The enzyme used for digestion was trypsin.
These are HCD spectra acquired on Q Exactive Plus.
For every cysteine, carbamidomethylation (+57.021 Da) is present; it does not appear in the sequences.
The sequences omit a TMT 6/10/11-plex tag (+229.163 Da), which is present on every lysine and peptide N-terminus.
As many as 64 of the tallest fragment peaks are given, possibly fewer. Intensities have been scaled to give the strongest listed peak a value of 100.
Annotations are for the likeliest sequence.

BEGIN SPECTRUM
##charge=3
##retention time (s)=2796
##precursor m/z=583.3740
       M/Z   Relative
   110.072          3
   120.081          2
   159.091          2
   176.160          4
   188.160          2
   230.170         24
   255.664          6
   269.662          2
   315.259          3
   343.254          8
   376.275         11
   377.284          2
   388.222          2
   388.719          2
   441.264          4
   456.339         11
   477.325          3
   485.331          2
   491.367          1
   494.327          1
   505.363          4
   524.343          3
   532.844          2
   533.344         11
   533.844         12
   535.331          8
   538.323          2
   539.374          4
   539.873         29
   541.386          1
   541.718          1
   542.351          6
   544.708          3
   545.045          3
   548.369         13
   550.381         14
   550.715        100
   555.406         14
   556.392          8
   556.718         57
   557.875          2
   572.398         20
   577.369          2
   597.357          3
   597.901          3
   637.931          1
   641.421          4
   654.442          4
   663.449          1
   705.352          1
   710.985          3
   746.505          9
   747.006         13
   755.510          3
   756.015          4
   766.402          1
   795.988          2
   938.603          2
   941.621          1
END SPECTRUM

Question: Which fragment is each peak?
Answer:
550.715 → precursor-98^3
539.873 → b6-98^2
230.170 → cleaved tag
572.398 → y3
555.406 → b3
548.369 → y6-98^2
376.275 → y1
456.339 → b2
343.254 → b1
505.363 → b5^2
654.442 → y8-98^2
641.421 → y4-98
315.259 → a1
597.357 → y6^2
597.901 → y7-98^2
577.369 → precursor-18^3
637.931 → b8-98^2

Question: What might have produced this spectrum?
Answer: ILVPKS[Phospho]PVK
Conf.: 0.99

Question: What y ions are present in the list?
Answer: y1, y3 and y6.

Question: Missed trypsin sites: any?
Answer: Cleavage did not occur after K5; the total is 1.

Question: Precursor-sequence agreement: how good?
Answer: Error +1.2 ppm vs. calculated m/z 583.3733.